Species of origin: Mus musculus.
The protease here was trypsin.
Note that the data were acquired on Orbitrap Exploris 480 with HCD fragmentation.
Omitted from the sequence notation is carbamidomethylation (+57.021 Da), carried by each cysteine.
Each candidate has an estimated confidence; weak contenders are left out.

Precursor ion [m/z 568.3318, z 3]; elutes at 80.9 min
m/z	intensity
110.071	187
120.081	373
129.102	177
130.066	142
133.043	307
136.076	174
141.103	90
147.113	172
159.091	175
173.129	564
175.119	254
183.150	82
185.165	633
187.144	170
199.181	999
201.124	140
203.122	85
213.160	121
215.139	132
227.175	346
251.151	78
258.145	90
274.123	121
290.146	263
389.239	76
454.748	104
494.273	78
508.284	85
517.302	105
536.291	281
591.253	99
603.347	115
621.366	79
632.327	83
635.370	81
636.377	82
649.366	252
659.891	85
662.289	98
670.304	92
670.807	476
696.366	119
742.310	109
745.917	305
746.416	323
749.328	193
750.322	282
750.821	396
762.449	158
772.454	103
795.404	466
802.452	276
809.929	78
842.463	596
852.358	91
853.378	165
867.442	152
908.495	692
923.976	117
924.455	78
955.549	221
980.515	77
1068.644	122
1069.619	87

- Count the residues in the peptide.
  The peptide has 15 residues.

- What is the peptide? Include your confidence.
  VLGDLHLLPLDLQEK (firm, 99%)

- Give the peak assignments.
  y1 147.113; y4 517.302; y5 632.327; y7 842.463; y8 955.549; y9 1068.644; y10^2+ 603.347; y11^2+ 659.891; y13^2+ 745.917; y14^2+ 802.452; b2 213.160; y1-H2O 129.102; y2-H2O 258.145; y2-NH3^2+ 130.066; a2 185.165; H immonium 110.071; y13^2+ isotope 746.416